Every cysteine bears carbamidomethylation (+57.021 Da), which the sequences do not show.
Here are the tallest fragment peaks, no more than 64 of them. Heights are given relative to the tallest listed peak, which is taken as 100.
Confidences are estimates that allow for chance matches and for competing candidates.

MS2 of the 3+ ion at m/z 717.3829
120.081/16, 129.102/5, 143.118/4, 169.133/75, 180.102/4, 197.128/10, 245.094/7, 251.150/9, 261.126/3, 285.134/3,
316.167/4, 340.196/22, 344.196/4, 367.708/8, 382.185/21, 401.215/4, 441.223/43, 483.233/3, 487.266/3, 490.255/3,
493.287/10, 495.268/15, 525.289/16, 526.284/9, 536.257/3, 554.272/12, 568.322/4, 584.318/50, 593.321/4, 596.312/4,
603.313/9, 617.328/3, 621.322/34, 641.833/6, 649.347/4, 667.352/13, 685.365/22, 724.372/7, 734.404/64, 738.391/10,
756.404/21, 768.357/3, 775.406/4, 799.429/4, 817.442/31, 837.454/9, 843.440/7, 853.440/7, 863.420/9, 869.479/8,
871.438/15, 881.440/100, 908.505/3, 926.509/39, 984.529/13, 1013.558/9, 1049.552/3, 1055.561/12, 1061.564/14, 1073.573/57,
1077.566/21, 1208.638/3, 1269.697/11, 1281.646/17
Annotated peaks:
- y3, 340.20
- y4, 487.27
- y5, 584.32
- y6, 685.37
- y7, 756.40
- y8, 869.48
- y9, 926.51
- y10, 1073.57
- y12, 1269.70
- b5, 621.32
- b6, 734.40
- b6(2+), 367.71
- b7, 881.44
- b7(2+), 441.22
- b9, 1077.57
- b11, 1281.65
- y6-H2O, 667.35
- y7-H2O, 738.39
- y9-H2O, 908.51
- y10-H2O, 1055.56
- b5-H2O, 603.31
- b7-CH4SO, 817.44
- b7-H2O, 863.42
- b9-CH4SO, 1013.56
- b14-NH3(2+), 775.41
- PV-CO internal, 169.13
- PV internal, 197.13
- M(ox)P internal, 245.09
- HI internal, 251.15
- IM(ox) internal, 261.13
- FH internal, 285.13
- PVF internal, 344.20
- PFH internal, 382.19
- PVFG internal, 401.22
- TPFH internal, 483.23
- PFHI internal, 495.27
- F immonium, 120.08
Top candidate: KYETVIM(ox)PVFGIATPFHIA (very high, 99%)
Mods: oxidation on M7
Monoisotopic mass: 2149.1282 Da
Explained intensity: 82%
Neutral mass: 2149.127 Da

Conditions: This sample is of Homo sapiens origin. Experimental condition: run type: fraction series; strain: HEK293; material: cells; fraction: 19. Fragmentation | HCD.